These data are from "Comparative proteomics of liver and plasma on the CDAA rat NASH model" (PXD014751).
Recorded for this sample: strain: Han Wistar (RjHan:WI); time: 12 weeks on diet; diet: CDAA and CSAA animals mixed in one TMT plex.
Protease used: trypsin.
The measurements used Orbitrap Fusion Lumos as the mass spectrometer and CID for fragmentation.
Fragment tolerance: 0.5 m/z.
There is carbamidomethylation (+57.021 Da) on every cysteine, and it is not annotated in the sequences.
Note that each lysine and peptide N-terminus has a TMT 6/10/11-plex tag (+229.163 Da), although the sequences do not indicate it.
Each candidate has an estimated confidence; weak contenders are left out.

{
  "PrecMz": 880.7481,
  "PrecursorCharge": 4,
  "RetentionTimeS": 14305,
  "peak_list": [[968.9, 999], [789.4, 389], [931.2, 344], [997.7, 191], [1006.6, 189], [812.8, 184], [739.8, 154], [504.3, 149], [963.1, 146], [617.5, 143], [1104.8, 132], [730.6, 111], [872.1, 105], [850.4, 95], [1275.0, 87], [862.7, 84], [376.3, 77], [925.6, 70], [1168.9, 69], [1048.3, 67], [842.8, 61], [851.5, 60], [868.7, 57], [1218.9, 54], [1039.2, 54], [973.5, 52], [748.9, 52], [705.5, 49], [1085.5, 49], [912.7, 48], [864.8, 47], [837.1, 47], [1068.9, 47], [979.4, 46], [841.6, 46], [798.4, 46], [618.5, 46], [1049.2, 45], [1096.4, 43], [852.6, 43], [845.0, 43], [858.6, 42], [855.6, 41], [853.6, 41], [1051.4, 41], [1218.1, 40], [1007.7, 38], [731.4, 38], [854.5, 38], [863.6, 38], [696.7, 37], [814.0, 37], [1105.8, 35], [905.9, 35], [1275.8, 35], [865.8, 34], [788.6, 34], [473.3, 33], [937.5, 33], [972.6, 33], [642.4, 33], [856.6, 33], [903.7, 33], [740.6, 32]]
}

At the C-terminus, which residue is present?
That is lysine (K).

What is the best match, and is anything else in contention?
YIYFYEKENDAVTIQVLNQLIQK
Estimated probability: 99%
Lower-ranked matches: none

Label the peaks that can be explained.
376.3 is y1, 504.3 is y2, 617.5 is y3, 618.5 is y3+i, 730.6 is y4, 858.6 is y5, 972.6 is y6, 997.7 is b12^2, 1104.8 is b14^2, 1168.9 is b15^2, 1218.1 is b16^2, 1275.0 is b17^2